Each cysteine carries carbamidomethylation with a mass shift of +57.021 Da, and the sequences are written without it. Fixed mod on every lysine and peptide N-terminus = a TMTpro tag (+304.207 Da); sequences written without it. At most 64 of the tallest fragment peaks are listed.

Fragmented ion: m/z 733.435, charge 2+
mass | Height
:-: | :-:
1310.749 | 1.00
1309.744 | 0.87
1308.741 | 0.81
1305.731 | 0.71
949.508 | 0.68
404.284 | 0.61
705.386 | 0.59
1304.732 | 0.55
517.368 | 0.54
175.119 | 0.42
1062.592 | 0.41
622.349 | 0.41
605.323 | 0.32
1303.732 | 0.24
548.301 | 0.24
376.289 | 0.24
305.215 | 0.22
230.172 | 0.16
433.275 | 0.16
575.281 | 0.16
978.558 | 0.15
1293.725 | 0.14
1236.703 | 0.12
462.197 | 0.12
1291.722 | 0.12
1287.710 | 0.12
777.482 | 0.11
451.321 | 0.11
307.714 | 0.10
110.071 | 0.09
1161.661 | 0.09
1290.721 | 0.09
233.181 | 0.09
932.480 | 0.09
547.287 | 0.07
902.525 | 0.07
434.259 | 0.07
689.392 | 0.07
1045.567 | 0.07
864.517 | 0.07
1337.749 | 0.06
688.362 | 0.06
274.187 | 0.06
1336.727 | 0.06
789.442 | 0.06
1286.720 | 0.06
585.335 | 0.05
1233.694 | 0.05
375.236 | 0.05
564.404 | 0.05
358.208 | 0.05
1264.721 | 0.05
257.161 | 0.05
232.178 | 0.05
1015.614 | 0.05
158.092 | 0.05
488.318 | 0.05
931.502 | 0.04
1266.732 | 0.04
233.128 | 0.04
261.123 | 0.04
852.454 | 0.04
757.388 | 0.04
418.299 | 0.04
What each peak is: y1 +R at 175.12, y2 +V at 274.19, y3 +T at 375.24, y4 +I at 488.32, y6 +SN at 689.39, y7 +Y at 852.45, y8 +P at 949.51, y9 +L at 1062.59, b1 +V at 404.28, b2 +L at 517.37, b4 +PY at 777.48, b5 +S at 864.52, b6 +N at 978.56, y1-NH3 at 158.09, y2-NH3 at 257.16, y3-NH3 at 358.21, y5-NH3 at 585.34, y8-H2O at 931.50, y8-NH3 at 932.48, y9-NH3 at 1045.57, a1 at 376.29, int PYSN at 462.20, int PYSNI at 575.28, tag ion at 305.22
Best candidate: VLPYSNITVR
Posterior probability: 0.99
Molecular formula: C61[13C]7H113N15[15N]2O18
Calculated monoisotopic mass: 1464.8625 Da
Backbone bonds with an ion: 9 of 9
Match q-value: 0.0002
Source protein: Msx2-interacting protein (SPEN, Q96T58)
Protein positions: 1294-1303
Species: Homo sapiens
Precursor neutral mass: 1464.855 Da
Order not shown by the fragments: none

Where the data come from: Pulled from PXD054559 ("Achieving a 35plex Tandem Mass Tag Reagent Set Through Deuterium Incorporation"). This one is from Homo sapiens. The sample: material: cells. Digested with trypsin. Fragmentation: HCD.